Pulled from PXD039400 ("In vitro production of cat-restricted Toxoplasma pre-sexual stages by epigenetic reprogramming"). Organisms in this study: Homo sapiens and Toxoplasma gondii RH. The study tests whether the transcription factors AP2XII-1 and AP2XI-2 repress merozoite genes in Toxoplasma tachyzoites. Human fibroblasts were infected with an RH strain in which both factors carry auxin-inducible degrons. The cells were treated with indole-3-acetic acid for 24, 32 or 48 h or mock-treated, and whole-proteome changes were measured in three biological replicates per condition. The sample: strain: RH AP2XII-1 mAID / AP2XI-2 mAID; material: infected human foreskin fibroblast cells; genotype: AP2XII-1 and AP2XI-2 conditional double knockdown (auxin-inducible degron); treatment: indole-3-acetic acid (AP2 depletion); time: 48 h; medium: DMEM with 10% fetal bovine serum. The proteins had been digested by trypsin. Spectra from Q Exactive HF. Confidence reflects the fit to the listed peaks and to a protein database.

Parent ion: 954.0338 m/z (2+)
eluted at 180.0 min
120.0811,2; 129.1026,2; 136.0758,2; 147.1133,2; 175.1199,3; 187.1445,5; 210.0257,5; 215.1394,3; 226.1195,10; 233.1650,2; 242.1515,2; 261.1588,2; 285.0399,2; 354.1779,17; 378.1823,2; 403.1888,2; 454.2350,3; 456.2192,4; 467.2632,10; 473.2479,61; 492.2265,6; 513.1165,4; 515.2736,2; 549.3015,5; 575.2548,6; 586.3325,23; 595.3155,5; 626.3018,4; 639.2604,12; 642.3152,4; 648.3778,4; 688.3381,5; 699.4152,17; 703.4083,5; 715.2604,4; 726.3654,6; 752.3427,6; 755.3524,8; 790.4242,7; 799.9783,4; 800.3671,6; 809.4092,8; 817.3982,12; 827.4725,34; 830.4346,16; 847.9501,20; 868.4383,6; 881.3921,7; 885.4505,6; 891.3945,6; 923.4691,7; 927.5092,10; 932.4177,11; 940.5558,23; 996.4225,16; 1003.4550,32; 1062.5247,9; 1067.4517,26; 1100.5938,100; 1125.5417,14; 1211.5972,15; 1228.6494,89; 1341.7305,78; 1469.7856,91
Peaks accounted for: 175.1199 -> y1, 226.1195 -> int PQ, 242.1515 -> int QL, 354.1779 -> int PQQ, 456.2192 -> y4-NH3, 467.2632 -> int LPQQ, 473.2479 -> y4, 549.3015 -> b5-NH3, 586.3325 -> y5, 699.4152 -> y6, 755.3524 -> int PQQLQC[Carbamidomethyl], 790.4242 -> y13-H2O++, 827.4725 -> y7, 847.9501 -> y14++, 940.5558 -> y8, 1100.5938 -> y9, 1228.6494 -> y10, 1341.7305 -> y11, 1469.7856 -> y12
Leading candidate: VLPQQLQC[Carbamidomethyl]IQLLPNSR
Reliability: confident, 99%
Modifications: carbamidomethylation on C8
Monoisotopic mass: 1906.0459 Da
Backbone bonds with an ion: 11 of 15
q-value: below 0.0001
Stretches of unproven order: V1-L2, P3-Q4, P13-S15